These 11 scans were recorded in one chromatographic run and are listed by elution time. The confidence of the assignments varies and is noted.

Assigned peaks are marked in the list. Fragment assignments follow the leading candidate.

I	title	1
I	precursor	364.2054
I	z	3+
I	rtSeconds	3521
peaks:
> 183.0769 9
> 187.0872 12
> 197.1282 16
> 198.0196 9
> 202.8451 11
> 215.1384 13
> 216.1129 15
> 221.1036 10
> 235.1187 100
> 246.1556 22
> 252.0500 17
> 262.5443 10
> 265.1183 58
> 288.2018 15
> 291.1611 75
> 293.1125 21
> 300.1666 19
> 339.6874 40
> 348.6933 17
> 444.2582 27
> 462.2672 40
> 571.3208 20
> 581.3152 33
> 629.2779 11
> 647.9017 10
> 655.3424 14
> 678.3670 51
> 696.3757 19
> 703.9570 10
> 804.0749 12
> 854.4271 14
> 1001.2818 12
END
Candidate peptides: none found
Precursor neutral mass: 1089.594 Da

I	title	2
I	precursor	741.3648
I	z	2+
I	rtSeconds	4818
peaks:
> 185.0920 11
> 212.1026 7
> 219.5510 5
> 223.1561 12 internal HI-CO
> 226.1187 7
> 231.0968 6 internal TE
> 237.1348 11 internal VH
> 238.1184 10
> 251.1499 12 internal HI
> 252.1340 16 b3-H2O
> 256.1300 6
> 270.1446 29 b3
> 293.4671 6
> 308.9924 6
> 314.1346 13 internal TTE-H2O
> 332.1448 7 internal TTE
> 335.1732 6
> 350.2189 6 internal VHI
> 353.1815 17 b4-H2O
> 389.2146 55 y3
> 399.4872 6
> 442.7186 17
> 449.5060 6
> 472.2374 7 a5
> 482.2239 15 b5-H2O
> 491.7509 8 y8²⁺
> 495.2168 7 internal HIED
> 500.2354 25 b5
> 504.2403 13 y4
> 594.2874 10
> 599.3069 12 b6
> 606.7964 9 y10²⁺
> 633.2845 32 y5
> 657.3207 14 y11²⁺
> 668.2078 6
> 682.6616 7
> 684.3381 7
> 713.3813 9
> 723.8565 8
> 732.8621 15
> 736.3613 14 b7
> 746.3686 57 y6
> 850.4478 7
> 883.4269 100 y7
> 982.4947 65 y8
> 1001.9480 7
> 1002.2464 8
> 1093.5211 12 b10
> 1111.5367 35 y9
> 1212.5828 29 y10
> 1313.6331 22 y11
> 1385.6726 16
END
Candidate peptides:
- PATTEVHIEDVDR - confident
PTMs: none | Explained intensity: 77% | Precursor neutral mass: 1480.715 Da | Residues the ladder does not order: P1-A2, V11-R13

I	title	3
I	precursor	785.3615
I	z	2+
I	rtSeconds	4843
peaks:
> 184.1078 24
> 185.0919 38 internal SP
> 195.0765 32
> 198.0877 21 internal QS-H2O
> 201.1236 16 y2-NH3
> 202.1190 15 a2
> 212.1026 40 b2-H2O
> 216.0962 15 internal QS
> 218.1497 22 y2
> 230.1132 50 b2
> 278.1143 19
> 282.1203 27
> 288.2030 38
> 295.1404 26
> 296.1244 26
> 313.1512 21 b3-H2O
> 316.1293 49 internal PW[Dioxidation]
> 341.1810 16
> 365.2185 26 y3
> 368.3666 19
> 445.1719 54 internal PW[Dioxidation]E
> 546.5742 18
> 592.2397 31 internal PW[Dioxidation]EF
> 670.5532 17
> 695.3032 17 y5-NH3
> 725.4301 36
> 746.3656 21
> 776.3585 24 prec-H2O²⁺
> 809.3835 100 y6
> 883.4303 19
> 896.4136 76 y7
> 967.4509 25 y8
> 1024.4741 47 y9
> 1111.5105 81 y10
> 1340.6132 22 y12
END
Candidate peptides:
- QTTQSGASPW[Dioxidation]EFAK - probable
PTMs: dioxidation on W10 | Explained intensity: 70% | Precursor neutral mass: 1568.708 Da | Residues the ladder does not order: Q1-T2, T3-Q4, P9-E11, A13-K14

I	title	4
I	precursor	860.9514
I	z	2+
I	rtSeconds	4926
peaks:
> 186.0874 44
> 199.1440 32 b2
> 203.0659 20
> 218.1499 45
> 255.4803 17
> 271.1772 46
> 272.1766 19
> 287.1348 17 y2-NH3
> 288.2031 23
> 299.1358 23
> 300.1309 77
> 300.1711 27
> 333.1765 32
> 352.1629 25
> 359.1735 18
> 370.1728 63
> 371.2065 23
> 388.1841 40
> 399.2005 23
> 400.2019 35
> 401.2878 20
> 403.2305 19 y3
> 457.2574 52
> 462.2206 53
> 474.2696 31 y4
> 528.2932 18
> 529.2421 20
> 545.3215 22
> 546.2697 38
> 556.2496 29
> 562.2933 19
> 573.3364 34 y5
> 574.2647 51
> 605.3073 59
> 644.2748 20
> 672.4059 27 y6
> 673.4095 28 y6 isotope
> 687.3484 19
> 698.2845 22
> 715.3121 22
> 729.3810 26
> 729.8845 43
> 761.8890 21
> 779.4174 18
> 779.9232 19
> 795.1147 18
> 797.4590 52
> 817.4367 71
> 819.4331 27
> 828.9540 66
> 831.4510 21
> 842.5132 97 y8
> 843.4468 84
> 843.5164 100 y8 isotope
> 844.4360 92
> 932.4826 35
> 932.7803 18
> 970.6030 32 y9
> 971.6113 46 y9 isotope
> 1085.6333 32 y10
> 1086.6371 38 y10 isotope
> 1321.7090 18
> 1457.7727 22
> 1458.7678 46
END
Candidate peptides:
- VVSDSM[Oxidation]DKGIVVAVER isolated at M+1 - probable
PTMs: oxidation on M6 | Explained intensity: 23% | Precursor neutral mass: 1719.888 Da (M+1 peak) | Residues the ladder does not order: S3-M6, G9-I10, V14-R16

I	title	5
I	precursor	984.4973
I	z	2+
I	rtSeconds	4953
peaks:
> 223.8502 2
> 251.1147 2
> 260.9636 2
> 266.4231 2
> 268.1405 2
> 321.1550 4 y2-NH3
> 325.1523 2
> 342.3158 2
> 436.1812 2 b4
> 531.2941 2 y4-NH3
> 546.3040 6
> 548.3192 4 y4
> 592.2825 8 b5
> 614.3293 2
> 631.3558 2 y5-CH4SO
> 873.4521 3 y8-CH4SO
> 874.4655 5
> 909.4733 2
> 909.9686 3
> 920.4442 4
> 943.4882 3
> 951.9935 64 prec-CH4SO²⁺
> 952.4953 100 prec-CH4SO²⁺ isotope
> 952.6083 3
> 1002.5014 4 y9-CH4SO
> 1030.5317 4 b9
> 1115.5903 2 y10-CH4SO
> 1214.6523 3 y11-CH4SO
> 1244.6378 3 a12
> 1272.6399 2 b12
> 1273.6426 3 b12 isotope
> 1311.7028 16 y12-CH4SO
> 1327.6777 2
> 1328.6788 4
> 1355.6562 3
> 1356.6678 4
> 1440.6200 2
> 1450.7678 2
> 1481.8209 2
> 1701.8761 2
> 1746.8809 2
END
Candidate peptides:
- SGYQRPVIEGGQM[Oxidation]PIYR isolated at M+1 - probable
PTMs: oxidation on M13 | Explained intensity: 78% | Precursor neutral mass: 1966.980 Da (M+1 peak) | Residues the ladder does not order: S1-Q4, P6-E9, G10-Q12, P14-R17

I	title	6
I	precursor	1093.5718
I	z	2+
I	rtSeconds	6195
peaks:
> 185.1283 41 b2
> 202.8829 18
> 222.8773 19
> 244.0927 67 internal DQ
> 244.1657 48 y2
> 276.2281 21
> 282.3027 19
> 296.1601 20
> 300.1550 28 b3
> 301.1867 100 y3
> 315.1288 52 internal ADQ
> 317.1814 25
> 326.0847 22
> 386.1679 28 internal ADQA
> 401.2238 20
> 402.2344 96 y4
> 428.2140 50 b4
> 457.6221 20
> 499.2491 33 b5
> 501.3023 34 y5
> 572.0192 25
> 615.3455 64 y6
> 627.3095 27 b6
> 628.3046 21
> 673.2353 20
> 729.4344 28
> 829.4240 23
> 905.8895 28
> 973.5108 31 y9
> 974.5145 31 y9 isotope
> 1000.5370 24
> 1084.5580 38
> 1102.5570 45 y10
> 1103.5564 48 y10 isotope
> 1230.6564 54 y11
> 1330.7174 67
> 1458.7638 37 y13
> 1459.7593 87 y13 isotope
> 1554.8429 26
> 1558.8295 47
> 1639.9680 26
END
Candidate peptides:
- LADQAQVEVKENMINVTGPK isolated at M+2 - confident
PTMs: none | Explained intensity: 64% | Precursor neutral mass: 2185.129 Da (M+2 peak) | Residues the ladder does not order: L1-A2, E8-V9, N12-I14, P19-K20

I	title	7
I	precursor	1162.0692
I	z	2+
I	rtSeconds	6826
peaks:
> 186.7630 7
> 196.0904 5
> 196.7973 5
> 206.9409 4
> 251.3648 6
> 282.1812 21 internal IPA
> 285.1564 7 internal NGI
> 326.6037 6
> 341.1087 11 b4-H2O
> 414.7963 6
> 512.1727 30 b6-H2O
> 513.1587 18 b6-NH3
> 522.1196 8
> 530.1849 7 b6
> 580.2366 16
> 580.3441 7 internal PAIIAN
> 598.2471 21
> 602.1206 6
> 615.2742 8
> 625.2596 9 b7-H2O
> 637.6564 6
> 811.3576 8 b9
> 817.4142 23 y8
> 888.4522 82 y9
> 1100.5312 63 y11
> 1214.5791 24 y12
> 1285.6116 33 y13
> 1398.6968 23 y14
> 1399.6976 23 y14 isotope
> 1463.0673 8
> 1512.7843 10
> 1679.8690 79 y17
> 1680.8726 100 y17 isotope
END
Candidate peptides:
- EGGDNGIPAIIANPDAPTSQAASR isolated at M+1 - probable
PTMs: none | Explained intensity: 82% | Precursor neutral mass: 2322.124 Da (M+1 peak) | Residues the ladder does not order: E1-G6, P8-A9, P14-D15, P17-R24

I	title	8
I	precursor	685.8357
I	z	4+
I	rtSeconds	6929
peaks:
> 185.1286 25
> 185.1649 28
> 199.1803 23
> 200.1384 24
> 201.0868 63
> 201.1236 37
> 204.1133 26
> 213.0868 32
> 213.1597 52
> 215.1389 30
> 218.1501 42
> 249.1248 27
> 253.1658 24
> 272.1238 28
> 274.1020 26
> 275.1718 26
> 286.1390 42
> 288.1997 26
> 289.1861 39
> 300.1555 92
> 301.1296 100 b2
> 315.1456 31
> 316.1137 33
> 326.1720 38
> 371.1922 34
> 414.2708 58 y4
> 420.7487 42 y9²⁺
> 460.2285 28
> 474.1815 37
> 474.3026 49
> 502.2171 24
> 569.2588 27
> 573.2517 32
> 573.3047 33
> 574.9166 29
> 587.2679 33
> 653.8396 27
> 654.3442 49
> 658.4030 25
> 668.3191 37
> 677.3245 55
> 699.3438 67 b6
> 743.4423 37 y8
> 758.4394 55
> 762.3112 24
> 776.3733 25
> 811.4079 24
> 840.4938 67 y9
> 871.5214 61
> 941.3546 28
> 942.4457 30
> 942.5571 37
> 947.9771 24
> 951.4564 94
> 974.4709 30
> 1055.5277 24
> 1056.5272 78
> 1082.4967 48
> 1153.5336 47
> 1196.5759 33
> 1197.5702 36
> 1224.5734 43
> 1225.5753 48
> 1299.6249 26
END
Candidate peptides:
- YHIEGVM[Oxidation]GPDEFHEELPGSGKPGLK isolated at M+1 - possible
Precursor neutral mass: 2739.314 Da (M+1 peak)

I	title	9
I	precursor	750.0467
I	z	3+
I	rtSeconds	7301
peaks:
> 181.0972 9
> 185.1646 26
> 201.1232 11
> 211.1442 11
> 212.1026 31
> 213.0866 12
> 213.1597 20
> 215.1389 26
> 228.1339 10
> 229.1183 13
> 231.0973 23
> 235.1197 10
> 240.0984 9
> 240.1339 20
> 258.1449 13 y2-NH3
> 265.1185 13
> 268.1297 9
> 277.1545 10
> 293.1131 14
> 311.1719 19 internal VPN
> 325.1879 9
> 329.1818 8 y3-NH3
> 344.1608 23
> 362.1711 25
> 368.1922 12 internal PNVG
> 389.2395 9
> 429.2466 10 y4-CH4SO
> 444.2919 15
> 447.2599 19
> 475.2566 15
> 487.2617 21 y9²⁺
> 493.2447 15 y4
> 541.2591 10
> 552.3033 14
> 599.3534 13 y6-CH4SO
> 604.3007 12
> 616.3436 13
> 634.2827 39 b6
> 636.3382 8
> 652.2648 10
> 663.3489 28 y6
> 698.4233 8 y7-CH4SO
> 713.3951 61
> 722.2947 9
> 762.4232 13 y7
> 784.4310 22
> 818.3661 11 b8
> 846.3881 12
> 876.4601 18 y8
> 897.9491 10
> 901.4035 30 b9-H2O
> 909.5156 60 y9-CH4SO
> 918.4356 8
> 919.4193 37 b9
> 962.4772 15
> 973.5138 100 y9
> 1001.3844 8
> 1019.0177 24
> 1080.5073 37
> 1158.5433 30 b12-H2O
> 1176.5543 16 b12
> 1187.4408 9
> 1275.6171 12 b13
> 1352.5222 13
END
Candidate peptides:
- KN[Deamidated]GAFDPSTIGSVPNVGLM[Oxidation]AQK - probable
PTMs: deamidation on N2 and oxidation on M19 | Explained intensity: 43% | Precursor neutral mass: 2247.118 Da | Residues the ladder does not order: K1-D6, P7-S8, I10-S12, G17-L18, M19-K22

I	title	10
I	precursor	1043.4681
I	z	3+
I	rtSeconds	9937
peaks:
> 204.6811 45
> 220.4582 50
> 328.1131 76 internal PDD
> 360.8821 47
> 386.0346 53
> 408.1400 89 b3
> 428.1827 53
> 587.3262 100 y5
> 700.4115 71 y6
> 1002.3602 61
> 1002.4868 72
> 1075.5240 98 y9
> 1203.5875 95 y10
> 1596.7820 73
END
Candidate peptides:
- YDEISEEMMPDDVLQQQMEDLGQQVR isolated at M+2 - possible
Precursor neutral mass: 3127.382 Da (M+2 peak)

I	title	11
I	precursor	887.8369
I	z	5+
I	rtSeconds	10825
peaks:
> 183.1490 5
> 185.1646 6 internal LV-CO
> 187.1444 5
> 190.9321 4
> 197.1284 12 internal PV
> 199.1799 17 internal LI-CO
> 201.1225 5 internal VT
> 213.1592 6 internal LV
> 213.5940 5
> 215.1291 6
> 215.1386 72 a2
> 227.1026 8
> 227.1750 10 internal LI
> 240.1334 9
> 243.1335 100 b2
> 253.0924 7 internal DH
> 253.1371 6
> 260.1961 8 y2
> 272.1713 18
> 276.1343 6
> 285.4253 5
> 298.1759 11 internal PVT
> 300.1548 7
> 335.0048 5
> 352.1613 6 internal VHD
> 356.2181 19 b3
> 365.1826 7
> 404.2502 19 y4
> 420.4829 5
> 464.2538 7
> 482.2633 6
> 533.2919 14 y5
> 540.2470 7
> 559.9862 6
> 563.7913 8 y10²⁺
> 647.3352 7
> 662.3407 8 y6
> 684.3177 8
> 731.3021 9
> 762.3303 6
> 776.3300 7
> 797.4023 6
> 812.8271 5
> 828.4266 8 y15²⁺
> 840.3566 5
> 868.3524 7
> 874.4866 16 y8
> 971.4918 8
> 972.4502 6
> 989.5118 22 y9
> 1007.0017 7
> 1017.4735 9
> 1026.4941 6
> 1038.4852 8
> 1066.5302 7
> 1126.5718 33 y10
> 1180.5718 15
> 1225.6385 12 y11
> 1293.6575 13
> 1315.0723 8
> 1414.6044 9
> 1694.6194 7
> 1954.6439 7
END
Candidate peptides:
- LELIGDNIFHHYVESDHPVTLNSM[Oxidation]STELVHDVLEESGIK isolated at M+2 - possible
- LELIGDN[Deamidated]IFHHYVESDHPVTLNSM[Oxidation]STELVHDVLEESGIK isolated at M+1 - unlikely
- LELIGDNIFHHYVESDHPVTLN[Deamidated]SM[Oxidation]STELVHDVLEESGIK isolated at M+1 - unlikely
Precursor neutral mass: 4434.148 Da (M+2 peak)

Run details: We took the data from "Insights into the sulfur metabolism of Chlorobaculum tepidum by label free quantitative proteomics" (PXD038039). Sample: Chlorobaculum tepidum TLS. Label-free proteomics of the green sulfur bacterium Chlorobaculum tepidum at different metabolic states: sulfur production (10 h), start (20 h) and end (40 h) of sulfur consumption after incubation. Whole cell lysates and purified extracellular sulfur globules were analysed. Recorded for this sample: material: whole cell lysate; time: 20 hours post incubation. Proteolytic enzyme: trypsin. How were the ions fragmented? By HCD.